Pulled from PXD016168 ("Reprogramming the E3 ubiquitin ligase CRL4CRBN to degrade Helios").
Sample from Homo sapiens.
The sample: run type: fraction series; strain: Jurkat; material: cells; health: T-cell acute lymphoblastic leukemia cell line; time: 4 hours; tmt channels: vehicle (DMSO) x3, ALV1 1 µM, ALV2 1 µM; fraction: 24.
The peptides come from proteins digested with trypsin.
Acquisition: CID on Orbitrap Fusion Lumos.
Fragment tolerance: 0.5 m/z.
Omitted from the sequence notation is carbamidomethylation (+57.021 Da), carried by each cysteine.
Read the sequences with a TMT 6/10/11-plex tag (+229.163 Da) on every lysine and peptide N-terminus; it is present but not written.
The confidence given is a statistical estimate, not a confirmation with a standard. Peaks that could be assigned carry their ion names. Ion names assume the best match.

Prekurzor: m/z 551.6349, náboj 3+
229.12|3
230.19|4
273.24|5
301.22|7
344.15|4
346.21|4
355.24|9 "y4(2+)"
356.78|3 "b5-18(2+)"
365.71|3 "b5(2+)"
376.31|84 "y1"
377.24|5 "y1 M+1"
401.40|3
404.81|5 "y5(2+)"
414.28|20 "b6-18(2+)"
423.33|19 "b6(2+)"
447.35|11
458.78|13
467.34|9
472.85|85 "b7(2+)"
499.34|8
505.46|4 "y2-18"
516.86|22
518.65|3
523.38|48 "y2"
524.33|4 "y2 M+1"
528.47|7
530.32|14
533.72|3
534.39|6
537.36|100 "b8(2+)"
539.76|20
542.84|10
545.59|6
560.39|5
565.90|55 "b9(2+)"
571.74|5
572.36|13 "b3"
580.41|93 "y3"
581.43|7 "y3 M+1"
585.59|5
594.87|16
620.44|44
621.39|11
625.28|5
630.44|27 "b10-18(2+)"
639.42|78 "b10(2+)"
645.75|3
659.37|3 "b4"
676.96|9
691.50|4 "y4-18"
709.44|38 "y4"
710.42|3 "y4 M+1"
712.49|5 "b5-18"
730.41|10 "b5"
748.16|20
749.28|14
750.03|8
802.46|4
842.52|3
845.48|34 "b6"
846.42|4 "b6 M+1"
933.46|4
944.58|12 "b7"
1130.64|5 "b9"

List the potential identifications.
DVQSADVEGFK
Estimated probability: 99%

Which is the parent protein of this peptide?
Tubulin delta chain (TUBD1, Q9UJT1), residues 352 to 362.